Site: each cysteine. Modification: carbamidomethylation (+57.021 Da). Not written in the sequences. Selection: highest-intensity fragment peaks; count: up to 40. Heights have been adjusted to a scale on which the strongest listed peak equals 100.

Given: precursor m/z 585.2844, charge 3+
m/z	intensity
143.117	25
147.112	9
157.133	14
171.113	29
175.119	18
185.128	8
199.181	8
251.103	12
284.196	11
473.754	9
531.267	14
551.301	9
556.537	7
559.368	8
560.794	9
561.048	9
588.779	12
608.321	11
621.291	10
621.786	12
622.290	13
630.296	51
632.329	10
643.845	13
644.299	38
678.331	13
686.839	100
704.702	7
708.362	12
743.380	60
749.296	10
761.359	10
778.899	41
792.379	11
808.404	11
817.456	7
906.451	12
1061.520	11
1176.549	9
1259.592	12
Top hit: VAILT[Phospho]DDEEEQKRK - 99%
Modified residues: phosphorylation on T5
Molecular formula: C70H121N20O30P
Monoisotopic mass: 1752.8295 Da
Cleavages seen: 8 of 13
Protein: Major facilitator superfamily domain-containing protein 6 (Mfsd6, Q8CBH5)
Residues: 7-20
Neutral mass: 1752.831 Da
Residues the ladder does not order: V1-A2, L4-T5, Q11-R13
Marked peaks:
143.117 → a2
147.112 → y1
157.133 → internal AI-CO
171.113 → b2
185.128 → internal AI
284.196 → b3
473.754 → y7 2+
531.267 → y8 2+
559.368 → y4
588.779 → y9 2+
630.296 → y10-H3PO4 2+
686.839 → y11-H3PO4 2+
743.380 → y12-H3PO4 2+
778.899 → y13-H3PO4 2+
792.379 → y12 2+
817.456 → y6
1061.520 → y8
1176.549 → y9
1259.592 → y10-H3PO4

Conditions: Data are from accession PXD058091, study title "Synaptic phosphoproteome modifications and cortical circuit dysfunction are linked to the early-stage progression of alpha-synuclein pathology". This one is from Mus musculus. Sample conditions: strain: C57; material: sensorimotor cortex homogenate; treatment: alpha-synuclein preformed fibrils; time: 3 months post-injection; extract: phosphopeptide enrichment (PolyMAC). Digestion protease: trypsin. Tandem mass spectra were obtained on Orbitrap Fusion Lumos by means of HCD fragmentation.